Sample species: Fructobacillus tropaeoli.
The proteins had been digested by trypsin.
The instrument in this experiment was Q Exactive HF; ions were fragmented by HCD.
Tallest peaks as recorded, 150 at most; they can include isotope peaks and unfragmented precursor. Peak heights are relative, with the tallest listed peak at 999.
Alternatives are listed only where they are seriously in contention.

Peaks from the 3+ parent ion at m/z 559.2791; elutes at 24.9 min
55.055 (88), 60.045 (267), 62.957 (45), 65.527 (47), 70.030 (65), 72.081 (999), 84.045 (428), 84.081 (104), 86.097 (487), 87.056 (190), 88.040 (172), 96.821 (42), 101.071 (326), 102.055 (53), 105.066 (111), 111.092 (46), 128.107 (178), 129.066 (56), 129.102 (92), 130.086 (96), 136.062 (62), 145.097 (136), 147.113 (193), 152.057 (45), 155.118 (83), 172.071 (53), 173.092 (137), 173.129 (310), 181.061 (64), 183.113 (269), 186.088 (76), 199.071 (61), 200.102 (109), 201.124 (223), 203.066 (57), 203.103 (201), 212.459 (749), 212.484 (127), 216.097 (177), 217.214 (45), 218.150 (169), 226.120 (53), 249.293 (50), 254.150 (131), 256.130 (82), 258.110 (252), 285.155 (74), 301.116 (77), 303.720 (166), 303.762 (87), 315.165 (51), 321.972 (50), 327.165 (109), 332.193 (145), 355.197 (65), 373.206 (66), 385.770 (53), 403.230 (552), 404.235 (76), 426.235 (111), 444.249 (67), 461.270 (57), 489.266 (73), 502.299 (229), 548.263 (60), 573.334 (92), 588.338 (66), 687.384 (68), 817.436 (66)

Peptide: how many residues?
Number of residues: 17.

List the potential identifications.
VTATAQSQSDNAVANAK 99%

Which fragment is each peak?
60.045	S immonium
72.081	V immonium
84.045	Q-NH3 immonium
84.081	K-NH3 immonium
87.056	N immonium
88.040	D immonium
101.071	Q immonium
129.102	y1-H2O
130.086	y1-NH3
147.113	y1
173.129	a2
183.113	b2-H2O
201.124	b2
218.150	y2
254.150	b3-H2O
285.155	int NAV
301.116	int DNA
315.165	y3-NH3
332.193	y3
355.197	b4-H2O
373.206	b4
403.230	y4
404.235	y4 13C
426.235	b5-H2O
444.249	b5
502.299	y5
573.334	y6
687.384	y7

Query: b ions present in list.
b2, b4 and b5.

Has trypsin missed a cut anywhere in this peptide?
None.

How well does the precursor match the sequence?
The mass error is -1.1 ppm, as the calculated m/z is 559.2797.